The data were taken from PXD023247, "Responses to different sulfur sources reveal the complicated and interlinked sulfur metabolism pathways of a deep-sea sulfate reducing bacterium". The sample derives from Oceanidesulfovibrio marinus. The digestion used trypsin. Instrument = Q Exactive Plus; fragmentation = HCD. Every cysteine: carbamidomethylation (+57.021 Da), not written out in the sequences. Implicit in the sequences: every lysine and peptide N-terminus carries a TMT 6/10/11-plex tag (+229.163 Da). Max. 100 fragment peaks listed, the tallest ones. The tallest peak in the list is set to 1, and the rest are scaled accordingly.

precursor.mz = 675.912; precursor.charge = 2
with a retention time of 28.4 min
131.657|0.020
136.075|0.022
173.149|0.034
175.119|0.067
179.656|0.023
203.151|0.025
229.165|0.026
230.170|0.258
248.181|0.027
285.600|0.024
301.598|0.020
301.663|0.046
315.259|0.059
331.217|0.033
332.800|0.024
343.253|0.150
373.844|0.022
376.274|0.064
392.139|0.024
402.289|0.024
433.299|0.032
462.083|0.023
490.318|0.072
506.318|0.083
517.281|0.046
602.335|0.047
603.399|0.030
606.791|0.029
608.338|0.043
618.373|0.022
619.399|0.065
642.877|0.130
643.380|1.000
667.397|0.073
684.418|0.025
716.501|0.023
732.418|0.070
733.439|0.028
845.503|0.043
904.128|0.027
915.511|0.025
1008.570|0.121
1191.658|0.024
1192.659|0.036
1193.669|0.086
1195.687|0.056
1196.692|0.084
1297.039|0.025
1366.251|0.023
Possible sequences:
  IYINQGGK	very strong
Bond coverage: 7 of 7; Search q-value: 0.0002; Residues whose order the peaks leave open: none
Annotated peaks: 376.274 is y1 +K, 433.299 is y2 +G, 490.318 is y3 +G, 618.373 is y4 +Q, 732.418 is y5 +N, 845.503 is y6 +I, 1008.570 is y7 +Y, 343.253 is b1 +I, 506.318 is b2 +Y, 619.399 is b3 +I, 733.439 is b4 +N, 315.259 is a1, 667.397 is precursor-NH3++, 136.075 is imm Y, 230.170 is whole tag